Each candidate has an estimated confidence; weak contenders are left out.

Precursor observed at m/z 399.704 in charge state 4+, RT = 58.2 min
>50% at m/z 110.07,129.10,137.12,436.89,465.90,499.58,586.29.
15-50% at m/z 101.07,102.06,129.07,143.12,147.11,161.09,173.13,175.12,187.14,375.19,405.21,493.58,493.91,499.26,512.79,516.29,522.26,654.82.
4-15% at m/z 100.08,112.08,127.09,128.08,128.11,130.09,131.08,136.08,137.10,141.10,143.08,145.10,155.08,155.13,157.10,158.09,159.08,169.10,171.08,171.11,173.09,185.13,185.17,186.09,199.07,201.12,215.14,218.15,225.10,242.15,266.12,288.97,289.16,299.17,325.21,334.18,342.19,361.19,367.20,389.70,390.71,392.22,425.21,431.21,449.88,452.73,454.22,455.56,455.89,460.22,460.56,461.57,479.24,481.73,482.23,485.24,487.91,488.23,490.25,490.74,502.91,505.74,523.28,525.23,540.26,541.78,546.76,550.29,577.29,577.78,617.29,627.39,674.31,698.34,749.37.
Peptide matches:
1. VTSHQNRVGPDTER [99%]
Modifications: none
Molecular formula: C64H106N24O24
Monoisotopic mass: 1594.7812 Da
Share of listed intensity explained: 39%
Cleavages seen: 9 of 13
Protein match: Ubiquitin-like modifier-activating enzyme 1 (UBA1, P22314)
Species: Homo sapiens
Precursor neutral mass: 1594.787 Da
Residues whose order the peaks leave open: N6-V8, P10-D11, T12-E13
Peak identities: y1 +R = 175.12 | y3 +TE = 405.21 | y5 +PD = 617.29 | y6 +G = 674.31 | y9++ +NRV = 522.26 | y10++ +Q = 586.29 | y11++ +H = 654.82 | y11+++ = 436.89 | y12++ +S = 698.34 | y12+++ = 465.90 | y13+++ +T = 499.58 | b2 +VT = 201.12 | b4 +SH = 425.21 | b9++ = 490.25 | y1-NH3 = 158.09 | y10-H2O++ = 577.29 | y10-NH3++ = 577.78 | a2 = 173.13 | immonium Q = 101.07 | immonium E = 102.06 | immonium H = 110.07

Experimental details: The sample under study is from Homo sapiens. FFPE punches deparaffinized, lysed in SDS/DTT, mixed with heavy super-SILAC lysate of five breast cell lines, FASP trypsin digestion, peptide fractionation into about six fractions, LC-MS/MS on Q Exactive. Recorded for this sample: material: breast tumour tissue (FFPE) spiked with super-SILAC mix. Peptides were generated by digestion with trypsin. Peptides were fragmented with HCD.